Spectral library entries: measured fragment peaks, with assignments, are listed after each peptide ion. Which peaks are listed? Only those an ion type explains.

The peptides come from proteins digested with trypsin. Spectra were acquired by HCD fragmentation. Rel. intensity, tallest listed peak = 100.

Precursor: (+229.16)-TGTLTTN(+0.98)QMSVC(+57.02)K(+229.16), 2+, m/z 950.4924
230.169|100 (intact tag)
919.485|69 (b7)
536.302|53 (y2)
981.498|51 (y6)
489.284|45 (b3)
722.401|34 (y4)
602.367|30 (b4)
376.273|27 (y1)
703.414|26 (b5)
1047.543|24 (b8)
853.440|23 (y5)
1096.525|22 (y7)
1298.616|21 (y9)
635.370|18 (y3)
331.216|17 (b1)
1197.570|16 (y8)
574.372|16 (a4)
1265.616|15 (b10)
461.289|15 (a3)
388.236|15 (b2)
941.486|13 (p-H2O^2)
804.459|13 (b6)
964.470|12 (y6-NH3)
1178.583|12 (b9)
303.221|12 (a1)
1247.601|9 (b10-H2O)
901.474|9 (b7-H2O)
1569.769|8 (y12)
1411.703|7 (y10)
Confidence: very high

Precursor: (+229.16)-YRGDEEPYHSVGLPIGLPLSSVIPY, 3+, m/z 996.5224
866.921|100 (b13^2)
810.380|86 (b12^2)
279.132|74 (y2)
1000.500|56 (b16^2)
183.148|31 (LP-CO internal)
1057.042|31 (b17^2)
732.336|27 (b10^2)
688.820|25 (b9^2)
230.169|23 (intact tag)
211.143|20 (LP internal)
979.459|17 (b6)
781.870|16 (b11^2)
723.331|16 (b10-H2O^2)
268.164|16 (GLP internal)
971.990|15 (b15^2)
1239.575|13 (b8)
772.865|12 (b11-H2O^2)
1704.839|12 (a13)
915.448|11 (b14^2)
721.375|11 (b4)
1732.835|10 (b13)
110.070|10 (immonium H)
298.174|10 (PLS internal)
280.164|9 (PLS-H2O internal)
1376.634|8 (b9)
Confidence: very high

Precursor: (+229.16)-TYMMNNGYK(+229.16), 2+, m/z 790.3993
230.169|100 (intact tag)
625.317|45 (b3)
494.278|42 (b2)
331.216|39 (b1)
376.273|32 (y1)
596.356|25 (y3)
824.440|21 (y5)
710.398|19 (y4)
870.398|19 (b5)
303.221|19 (a1)
756.356|19 (b4)
955.479|19 (y6)
466.283|14 (a2)
597.322|14 (a3)
984.440|13 (b6)
1086.519|13 (y7)
1041.462|13 (b7)
1249.582|12 (y8)
539.335|12 (y2)
781.885|8 (p-NH3^2)
136.075|7 (immonium Y)
1176.531|7 (a8)
807.413|7 (y5-NH3)
1204.524|7 (b8)
728.362|7 (a4)
842.404|6 (a5)
476.268|5 (b2-H2O)
Confidence: very high